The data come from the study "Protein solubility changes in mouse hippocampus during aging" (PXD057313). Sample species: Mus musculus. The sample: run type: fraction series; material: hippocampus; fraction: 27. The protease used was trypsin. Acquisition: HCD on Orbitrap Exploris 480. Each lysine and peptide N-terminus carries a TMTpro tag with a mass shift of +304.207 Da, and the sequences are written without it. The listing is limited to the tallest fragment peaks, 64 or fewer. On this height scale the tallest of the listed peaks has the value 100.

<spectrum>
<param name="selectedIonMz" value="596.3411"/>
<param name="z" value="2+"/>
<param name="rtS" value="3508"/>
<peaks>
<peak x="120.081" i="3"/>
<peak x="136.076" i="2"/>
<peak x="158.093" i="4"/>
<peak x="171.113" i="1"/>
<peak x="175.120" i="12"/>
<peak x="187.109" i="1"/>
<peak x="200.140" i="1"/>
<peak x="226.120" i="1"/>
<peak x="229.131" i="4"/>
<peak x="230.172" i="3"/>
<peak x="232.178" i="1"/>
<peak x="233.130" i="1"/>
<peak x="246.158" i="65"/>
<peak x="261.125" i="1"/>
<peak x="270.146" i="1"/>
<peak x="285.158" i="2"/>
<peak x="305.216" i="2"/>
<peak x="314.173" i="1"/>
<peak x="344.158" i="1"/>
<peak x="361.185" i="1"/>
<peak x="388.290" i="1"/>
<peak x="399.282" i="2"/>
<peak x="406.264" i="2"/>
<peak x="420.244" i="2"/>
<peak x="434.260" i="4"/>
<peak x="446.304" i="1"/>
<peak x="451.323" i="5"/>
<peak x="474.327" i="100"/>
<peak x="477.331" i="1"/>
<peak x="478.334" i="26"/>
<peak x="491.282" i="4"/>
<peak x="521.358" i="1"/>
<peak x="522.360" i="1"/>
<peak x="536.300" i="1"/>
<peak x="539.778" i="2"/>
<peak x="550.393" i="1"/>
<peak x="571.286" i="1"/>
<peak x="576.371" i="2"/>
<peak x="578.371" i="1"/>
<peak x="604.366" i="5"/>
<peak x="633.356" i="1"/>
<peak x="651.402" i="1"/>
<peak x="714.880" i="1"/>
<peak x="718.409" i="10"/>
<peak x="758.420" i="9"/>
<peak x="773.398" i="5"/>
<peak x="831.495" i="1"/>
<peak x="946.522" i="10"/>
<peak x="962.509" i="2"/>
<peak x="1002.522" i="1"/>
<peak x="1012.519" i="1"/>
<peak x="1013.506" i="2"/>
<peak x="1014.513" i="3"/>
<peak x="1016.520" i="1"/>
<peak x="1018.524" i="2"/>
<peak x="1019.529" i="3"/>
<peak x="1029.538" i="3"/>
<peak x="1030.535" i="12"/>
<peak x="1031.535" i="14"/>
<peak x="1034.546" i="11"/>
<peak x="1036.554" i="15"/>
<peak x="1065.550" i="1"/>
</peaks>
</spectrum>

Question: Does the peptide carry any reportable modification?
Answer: None.

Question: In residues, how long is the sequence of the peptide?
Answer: Residue count: 8.

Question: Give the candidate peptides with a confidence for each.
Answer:
  EGINIDAR [0.99]

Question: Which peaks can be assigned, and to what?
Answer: 158.093 -> y1-NH3, 175.120 -> y1, 229.131 -> y2-NH3, 246.158 -> y2, 285.158 -> internal-GIN, 305.216 -> whole tag, 344.158 -> y3-NH3, 361.185 -> y3, 406.264 -> a1, 434.260 -> b1, 491.282 -> b2, 571.286 -> y5-NH3, 576.371 -> a3, 604.366 -> b3, 718.409 -> b4, 758.420 -> y7, 831.495 -> b5, 946.522 -> b6

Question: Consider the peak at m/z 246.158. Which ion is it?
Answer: m/z 246.158 is identified as y2, representing the last 2 residues (AR), charge 1+.

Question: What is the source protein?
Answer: 2-5A-dependent ribonuclease (Rnasel, Q05921), residues 262 to 269.

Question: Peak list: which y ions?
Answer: y1, y2, y3 and y7.

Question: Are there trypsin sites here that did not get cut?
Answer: No missed cleavages.